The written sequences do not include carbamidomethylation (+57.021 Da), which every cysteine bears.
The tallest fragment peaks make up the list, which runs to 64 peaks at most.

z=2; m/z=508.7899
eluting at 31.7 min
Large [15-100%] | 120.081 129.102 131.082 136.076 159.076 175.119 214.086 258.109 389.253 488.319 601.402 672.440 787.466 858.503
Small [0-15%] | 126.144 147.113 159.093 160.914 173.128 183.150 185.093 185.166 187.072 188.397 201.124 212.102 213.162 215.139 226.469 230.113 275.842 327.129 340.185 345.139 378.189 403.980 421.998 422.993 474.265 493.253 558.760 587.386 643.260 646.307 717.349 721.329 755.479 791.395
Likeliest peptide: SAADALVTLR
How sure: very strong, 99%
Not ruled out: n/a
Formula: C43H77N13O15; Precursor mass error: -0.9 ppm; Bonds covered: 7 of 9; Measured neutral mass: 1015.565 Da; Order not shown by the fragments: S1-A2, T8-L9
Annotated peaks: a2 (131.08), b2 (159.08), internal-VT-28 (173.13), y1 (175.12), internal-LV-28 (185.17), internal-AD (187.07), internal-VT (201.12), b3-18 (212.10), internal-LV (213.16), internal-TL (215.14), b3 (230.11), internal-AAD (258.11), b4-18 (327.13), b4 (345.14), y3 (389.25), y4 (488.32), y5 (601.40), y6 (672.44), y7 (787.47), y8 (858.50)

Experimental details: Recorded for this sample: organism: Mycobacterium smegmatis; material: cell lysate immunoprecipitate; treatment: anti-FLAG pull-down; time: 12 h growth. Proteolysis: trypsin. Which instrument and fragmentation? orbitrap and HCD.